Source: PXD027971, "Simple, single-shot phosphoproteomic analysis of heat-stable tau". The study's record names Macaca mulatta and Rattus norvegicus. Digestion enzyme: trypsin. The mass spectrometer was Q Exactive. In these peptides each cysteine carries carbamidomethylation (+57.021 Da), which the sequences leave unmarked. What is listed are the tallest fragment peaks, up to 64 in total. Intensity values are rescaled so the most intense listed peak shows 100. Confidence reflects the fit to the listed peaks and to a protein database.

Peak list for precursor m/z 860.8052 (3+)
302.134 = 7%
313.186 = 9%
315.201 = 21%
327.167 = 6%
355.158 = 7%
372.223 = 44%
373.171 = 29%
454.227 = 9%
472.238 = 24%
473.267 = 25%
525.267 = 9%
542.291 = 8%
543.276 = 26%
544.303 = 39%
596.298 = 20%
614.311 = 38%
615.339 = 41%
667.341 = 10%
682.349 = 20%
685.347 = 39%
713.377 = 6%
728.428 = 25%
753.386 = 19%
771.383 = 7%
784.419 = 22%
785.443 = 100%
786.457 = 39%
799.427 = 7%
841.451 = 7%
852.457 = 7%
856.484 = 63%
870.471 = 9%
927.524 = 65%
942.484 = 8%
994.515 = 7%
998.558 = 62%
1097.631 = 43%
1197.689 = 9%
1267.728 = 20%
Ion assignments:
y3 315.201
y4 372.223
y5 473.267
y6 544.303
y7 615.339
y8 728.428
y9 785.443
y10 856.484
y11 927.524
y12 998.558
y13 1097.631
y15 1267.728
y21 2+ 870.471
b3 302.134
b4 373.171
b5 472.238
b6 543.276
b7 614.311
b8 685.347
b9 784.419
b11 942.484
b4-H2O 355.158
b5-H2O 454.227
b6-H2O 525.267
b7-H2O 596.298
b8-H2O 667.341
internal-AVAA 313.186
internal-ATGP 327.167
Putative peptide: ATEAVAAAVGTGAATAAVVAAAGIAATGPAK
ID confidence: almost certain, 99%
Modifications: none
Elemental formula: C111H190N32O38
Calculated mass: 2579.3919 Da
Intensity explained: 86%
Bond coverage: 21 of 30
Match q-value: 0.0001
Order taken from the database: A1-E3, G12-A16, A17-V18, P29-K31